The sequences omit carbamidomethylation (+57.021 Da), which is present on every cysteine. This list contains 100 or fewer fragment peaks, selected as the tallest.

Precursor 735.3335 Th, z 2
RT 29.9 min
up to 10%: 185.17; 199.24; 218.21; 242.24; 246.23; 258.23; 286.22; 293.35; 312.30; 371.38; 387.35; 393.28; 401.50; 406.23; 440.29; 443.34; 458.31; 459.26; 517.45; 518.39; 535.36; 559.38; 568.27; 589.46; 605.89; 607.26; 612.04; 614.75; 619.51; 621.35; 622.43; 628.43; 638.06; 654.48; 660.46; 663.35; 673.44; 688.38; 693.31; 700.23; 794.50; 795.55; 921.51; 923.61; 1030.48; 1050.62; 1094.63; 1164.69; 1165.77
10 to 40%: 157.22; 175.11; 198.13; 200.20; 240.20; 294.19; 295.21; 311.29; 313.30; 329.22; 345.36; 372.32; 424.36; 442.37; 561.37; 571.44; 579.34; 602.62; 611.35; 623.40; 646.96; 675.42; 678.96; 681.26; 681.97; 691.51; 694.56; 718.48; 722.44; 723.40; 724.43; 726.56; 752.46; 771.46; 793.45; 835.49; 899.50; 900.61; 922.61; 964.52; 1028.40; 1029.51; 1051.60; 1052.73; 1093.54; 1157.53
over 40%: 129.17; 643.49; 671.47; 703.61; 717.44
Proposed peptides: {"IAKEEM[+15.9949]ETEM[+15.9949]AR": "99%"}
Modifications: oxidation on M6 and oxidation on M10
Formula: C58H100N16O24S2
Calculated mass: 1468.6538 Da
Precursor error: -0.9 ppm
Explained intensity: 20%
Assigned peaks: a2 or y1-H2O (157.22); y1 (175.11); b2 (185.17); y2 (246.23); b3 (313.30); y3 (393.28); b4-H2O (424.36); b4 (442.37); b4 isotope (443.34); b5 (571.44); y9 2+ (579.34); y5 (623.40); y10 2+ (643.49); y11 2+ (678.96); precursor-H2O 2+ (726.56); y6 (752.46); y7 (899.50); y8 (1028.40); y9 (1157.53)

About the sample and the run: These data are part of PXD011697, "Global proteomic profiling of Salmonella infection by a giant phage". Digested with trypsin. Instrument for these spectra: Orbitrap Fusion Lumos. Fragment tolerance: 0.5 m/z.